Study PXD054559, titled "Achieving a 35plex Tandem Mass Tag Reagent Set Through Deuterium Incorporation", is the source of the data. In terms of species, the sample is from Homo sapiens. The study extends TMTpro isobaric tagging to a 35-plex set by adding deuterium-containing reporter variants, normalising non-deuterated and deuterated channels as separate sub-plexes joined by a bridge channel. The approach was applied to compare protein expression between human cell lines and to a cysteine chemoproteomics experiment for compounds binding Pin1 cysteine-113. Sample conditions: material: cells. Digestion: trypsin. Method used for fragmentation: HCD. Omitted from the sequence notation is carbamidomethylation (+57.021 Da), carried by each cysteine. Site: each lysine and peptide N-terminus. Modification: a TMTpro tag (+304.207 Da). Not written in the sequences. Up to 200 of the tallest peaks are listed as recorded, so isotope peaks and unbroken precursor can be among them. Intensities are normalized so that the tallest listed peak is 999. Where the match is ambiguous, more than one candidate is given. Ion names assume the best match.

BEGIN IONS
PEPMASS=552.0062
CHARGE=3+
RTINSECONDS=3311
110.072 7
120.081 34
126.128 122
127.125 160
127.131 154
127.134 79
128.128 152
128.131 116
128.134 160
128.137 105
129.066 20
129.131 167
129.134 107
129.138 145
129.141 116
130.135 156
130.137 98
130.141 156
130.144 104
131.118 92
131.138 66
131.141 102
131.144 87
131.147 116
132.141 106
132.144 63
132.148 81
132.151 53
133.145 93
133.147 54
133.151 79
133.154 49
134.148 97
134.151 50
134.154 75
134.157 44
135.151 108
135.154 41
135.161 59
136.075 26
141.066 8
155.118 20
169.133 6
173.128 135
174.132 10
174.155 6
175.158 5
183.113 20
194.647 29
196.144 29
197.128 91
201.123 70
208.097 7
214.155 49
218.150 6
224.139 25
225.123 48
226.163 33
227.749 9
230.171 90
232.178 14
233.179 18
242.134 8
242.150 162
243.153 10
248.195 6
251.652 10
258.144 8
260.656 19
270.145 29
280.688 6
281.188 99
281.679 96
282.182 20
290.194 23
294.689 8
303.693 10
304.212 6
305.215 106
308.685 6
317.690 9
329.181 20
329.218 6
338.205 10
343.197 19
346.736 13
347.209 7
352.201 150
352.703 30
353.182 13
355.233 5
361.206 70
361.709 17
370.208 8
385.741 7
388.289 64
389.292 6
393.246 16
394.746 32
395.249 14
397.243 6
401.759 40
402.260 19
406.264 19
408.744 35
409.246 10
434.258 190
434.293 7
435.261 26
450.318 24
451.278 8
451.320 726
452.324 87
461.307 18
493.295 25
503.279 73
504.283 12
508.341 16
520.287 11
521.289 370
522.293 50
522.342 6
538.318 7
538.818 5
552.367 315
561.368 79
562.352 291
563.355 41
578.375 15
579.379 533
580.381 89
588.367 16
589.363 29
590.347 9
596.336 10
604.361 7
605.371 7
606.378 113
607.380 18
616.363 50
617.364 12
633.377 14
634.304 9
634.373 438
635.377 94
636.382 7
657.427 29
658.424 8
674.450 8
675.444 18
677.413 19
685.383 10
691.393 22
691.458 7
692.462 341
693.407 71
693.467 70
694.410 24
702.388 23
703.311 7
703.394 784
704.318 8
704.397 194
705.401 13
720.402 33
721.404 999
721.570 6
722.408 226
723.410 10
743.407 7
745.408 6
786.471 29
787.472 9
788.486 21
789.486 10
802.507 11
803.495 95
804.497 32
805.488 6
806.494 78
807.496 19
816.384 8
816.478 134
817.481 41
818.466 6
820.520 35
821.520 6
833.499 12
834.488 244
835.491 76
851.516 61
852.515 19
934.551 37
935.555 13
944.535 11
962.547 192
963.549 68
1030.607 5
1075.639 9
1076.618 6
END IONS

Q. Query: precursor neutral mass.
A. 1652.997 Da, from (m/z − 1.00728) × 3.

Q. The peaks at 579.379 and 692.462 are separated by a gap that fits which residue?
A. The gap equals 113.083 and corresponds to leucine or isoleucine (L/I), which has a residue mass of 113.084.

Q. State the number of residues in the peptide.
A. Number of residues: 9.

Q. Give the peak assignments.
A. 126.13 is reporter ion; 127.13 is reporter ion; 127.13 is reporter ion; 127.13 is reporter ion; 128.13 is reporter ion; 128.13 is reporter ion; 128.13 is reporter ion; 128.14 is reporter ion; 129.13 is reporter ion; 129.13 is reporter ion; 129.14 is reporter ion; 129.14 is reporter ion; 130.14 is reporter ion; 130.14 is reporter ion; 130.14 is reporter ion; 130.14 is reporter ion; 131.14 is reporter ion; 131.14 is reporter ion; 131.14 is reporter ion; 131.15 is reporter ion; 132.14 is reporter ion; 132.14 is reporter ion; 132.15 is reporter ion; 132.15 is reporter ion; 133.15 is reporter ion; 133.15 is reporter ion; 133.15 is reporter ion; 133.15 is reporter ion; 134.15 is reporter ion; 134.15 is reporter ion; 134.15 is reporter ion; 134.16 is reporter ion; 135.15 is reporter ion; 135.15 is reporter ion; 135.16 is reporter ion; 173.13 is int SL-CO; 174.13 is int SL-CO isotope; 183.11 is int SL-H2O; 201.12 is int SL; 214.16 is int LQ-CO; 226.16 is y1++; 242.15 is int LQ; 243.15 is int LQ isotope; 281.68 is y2-NH3++; 282.18 is y2-NH3++ isotope; 290.19 is y2++; 305.22 is whole tag; 329.18 is int SLQ; 346.74 is y3++; 355.23 is int LQL; 370.21 is int QLQ; 406.26 is a1+; 434.26 is b1+; 434.29 is y1-NH3+; 435.26 is b1+ isotope; 451.32 is y1+; 452.32 is y1+ isotope; 493.30 is a2+; 503.28 is b2-H2O+; 504.28 is b2-H2O+ isotope; 521.29 is b2+; 522.29 is b2+ isotope; 561.37 is y2-H2O+; 562.35 is y2-NH3+; 563.36 is y2-NH3+ isotope; 579.38 is y2+; 580.38 is y2+ isotope; 606.38 is a3+; 607.38 is a3+ isotope; 616.36 is b3-H2O+; 617.36 is b3-H2O+ isotope; 634.37 is b3+; 635.38 is b3+ isotope; 636.38 is b3+ 2nd isotope; 674.45 is y3-H2O+; 692.46 is y3+; 693.41 is a4+; 693.47 is y3+ isotope; 694.41 is a4+ isotope; 703.39 is b4-H2O+; 704.40 is b4-H2O+ isotope; 705.40 is b4-H2O+ 2nd isotope; 721.40 is b4+; 722.41 is b4+ isotope; 723.41 is b4+ 2nd isotope; 802.51 is y4-H2O+; 803.50 is y4-NH3+; 804.50 is y4-NH3+ isotope; 806.49 is a5+; 807.50 is a5+ isotope; 816.48 is b5-H2O+; 817.48 is b5-H2O+ isotope; 820.52 is y4+; 821.52 is y4+ isotope; 834.49 is b5+; 835.49 is b5+ isotope; 934.55 is a6+; 935.56 is a6+ isotope; 944.54 is b6-H2O+; 962.55 is b6+; 963.55 is b6+ isotope; 1075.64 is b7+

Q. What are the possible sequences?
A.
1. ESLSLQLQK | 99%

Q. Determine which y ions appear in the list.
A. y1, y2, y3 and y4.

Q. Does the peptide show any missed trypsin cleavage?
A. No missed sites.